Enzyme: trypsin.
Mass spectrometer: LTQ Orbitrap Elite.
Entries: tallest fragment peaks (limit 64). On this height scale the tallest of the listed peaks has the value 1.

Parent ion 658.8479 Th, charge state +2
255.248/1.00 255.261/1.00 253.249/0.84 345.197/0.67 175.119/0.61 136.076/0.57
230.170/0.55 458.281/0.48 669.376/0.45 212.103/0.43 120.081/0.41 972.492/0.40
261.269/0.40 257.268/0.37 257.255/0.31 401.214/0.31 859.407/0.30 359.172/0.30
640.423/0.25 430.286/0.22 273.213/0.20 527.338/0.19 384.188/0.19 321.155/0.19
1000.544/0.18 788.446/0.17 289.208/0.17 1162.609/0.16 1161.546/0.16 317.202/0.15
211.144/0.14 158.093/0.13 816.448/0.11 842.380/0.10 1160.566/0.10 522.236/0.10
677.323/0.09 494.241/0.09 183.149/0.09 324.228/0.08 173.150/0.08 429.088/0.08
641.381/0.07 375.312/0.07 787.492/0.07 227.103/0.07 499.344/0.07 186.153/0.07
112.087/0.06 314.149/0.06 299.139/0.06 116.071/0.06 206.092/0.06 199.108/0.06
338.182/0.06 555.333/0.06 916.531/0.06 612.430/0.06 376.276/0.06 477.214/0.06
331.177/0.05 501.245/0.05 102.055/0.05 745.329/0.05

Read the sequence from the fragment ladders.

The precursor appears at m/z 658.8479 with charge 2+; its neutral mass is 1315.681 Da.

The y-ion series, read from the C-terminus, with a start of 19.018 (water plus a proton):
y1 175.119: +156.101 = R
y2 338.182: +163.063 = Y
y3 501.245: +163.063 = Y
y ion 859.407: +358.162 = an unresolved gap
y ion 972.492: +113.085 = L/I
Interval from the last y ion to the full peptide (MH+): 344.20 = D with the terminal +229.16

b fragments, read from the N-terminus, starting with one proton (1.007):
b1 345.197: +344.190 = D with the terminal +229.16
b2 458.281: +113.084 = L/I
b3 555.333: +97.052 = P
b4 669.376: +114.043 = N
b5 816.448: +147.072 = F
From the final b ion to the full peptide (MH+, water subtracted): 482.23 = an unresolved gap

Answer: the peptide is (tmt)-DIPNFYYR, with calculated mass 1315.676 Da. The ladders do not distinguish L from I.

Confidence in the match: firm, 99%
Ion assignments: 345.197 (b1); 175.119 (y1); 136.076 (imm. Y); 230.170 (intact tag); 458.281 (b2); 669.376 (b4); 120.081 (imm. F); 972.492 (y7); 859.407 (y6); 359.172 (internal-PNF); 430.286 (a2); 527.338 (a3); 321.155 (y2-NH3); 788.446 (a5); 317.202 (a1); 158.093 (y1-NH3); 816.448 (b5); 842.380 (y6-NH3); 522.236 (internal-PNFY); 641.381 (a4); 112.087 (imm. R-NH3); 338.182 (y2); 555.333 (b3); 501.245 (y3); 745.329 (y5-NH3)
Looks chimeric with: (tmt)-SPLLFEPER [z=2] - 401.214 (y3); 640.423 (b4); 677.323 (y5); 787.492 (b5); 916.531 (b6); 1000.544 (y8)